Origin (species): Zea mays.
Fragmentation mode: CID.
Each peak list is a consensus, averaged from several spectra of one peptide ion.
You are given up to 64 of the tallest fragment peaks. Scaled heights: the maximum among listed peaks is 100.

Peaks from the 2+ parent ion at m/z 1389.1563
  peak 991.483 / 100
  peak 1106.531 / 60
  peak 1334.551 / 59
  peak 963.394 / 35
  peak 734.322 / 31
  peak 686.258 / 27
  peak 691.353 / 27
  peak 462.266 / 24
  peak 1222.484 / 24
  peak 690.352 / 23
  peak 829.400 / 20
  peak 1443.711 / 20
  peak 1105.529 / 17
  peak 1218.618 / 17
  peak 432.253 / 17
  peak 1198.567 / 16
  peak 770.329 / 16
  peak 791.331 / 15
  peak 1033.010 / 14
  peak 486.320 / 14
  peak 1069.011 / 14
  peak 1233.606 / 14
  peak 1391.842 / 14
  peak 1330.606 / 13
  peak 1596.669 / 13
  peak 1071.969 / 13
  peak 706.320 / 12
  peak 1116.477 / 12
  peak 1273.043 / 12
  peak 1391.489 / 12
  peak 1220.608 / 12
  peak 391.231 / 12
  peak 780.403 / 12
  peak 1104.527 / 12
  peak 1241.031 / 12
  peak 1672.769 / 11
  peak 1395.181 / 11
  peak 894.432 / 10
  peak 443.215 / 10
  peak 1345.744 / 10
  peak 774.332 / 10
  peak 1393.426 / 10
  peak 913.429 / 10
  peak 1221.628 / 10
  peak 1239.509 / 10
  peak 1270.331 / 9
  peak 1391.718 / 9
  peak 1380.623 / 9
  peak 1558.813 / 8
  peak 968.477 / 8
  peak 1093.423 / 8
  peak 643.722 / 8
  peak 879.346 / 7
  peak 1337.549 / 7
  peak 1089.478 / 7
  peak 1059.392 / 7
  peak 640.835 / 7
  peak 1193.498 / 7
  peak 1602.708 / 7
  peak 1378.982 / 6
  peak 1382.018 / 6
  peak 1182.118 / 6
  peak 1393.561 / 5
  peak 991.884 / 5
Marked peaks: y3 (391.231), y4 (462.266), y6 (690.352), y8 (894.432), y9 (991.483), y10 (1105.529), y11 (1218.618), y13 (1443.711), b4 (443.215), b6 (734.322), b7 (791.331), b9 (963.394), b12 (1334.551), b15 (1672.769), b7-NH3 (774.332), prec-NH3(2+) (1380.623)
Best match: ALEEQYGGDEELPQINPGFNNAPFK - 0.99
Formula: C124H181N31O42
Bond coverage: 12 of 24
Order taken from the database: A1-E4, Q5-Y6, G8-D9, E10-L12, P13-Q14, G18-F19, P23-K25